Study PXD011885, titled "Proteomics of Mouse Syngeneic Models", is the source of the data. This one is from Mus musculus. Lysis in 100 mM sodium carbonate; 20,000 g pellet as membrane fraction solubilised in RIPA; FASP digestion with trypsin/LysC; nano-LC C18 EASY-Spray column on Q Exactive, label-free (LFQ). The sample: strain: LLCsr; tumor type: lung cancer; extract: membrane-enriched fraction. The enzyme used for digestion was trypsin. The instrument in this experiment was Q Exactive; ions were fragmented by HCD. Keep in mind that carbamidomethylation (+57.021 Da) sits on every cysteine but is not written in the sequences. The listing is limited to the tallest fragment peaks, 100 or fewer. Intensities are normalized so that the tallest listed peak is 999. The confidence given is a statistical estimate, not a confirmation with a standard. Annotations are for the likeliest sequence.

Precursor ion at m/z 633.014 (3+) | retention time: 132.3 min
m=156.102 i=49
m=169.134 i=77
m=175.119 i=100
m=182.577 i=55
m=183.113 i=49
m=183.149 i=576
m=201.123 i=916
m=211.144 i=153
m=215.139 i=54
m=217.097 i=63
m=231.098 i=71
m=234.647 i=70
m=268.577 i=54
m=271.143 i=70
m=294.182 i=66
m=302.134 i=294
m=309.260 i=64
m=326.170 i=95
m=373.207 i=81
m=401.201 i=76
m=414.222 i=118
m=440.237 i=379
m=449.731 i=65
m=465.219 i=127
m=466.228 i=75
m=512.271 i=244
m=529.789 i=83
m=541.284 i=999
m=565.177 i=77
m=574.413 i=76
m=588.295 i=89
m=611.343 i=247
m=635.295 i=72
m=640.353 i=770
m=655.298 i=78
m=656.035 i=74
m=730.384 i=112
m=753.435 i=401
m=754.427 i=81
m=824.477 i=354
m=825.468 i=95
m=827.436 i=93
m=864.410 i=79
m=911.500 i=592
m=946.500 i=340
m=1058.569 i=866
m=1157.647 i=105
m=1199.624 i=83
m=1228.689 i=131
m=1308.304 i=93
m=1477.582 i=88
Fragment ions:
175.119: y1 +R
440.237: y4 +GHA
541.284: y5 +T
271.143: y5++
640.353: y6 +V
753.435: y7 +L
824.477: y8 +A
911.500: y9 +S
1058.569: y10 +F
529.789: y10++
1157.647: y11 +V
1228.689: y12 +A
326.170: b3 +DLP
201.123: a2
183.149: int(LP-CO)
211.144: int(LP)
215.139: int(IT)
231.098: int(TE)
302.134: int(TEA)
401.201: int(TEAV)
512.271: int(PITEA)
611.343: int(PITEAV)
Rank 1: DLPITEAVFSALVTGHAR, probability 0.99
Modifications: none
Molecular formula: C85H137N23O26
Calculated monoisotopic mass: 1896.0105 Da
Explained intensity: 75%
Cleavages seen: 11 of 17
Species: Mus musculus
Residues whose order the peaks leave open: D1-P3, I4-E6, G15-A17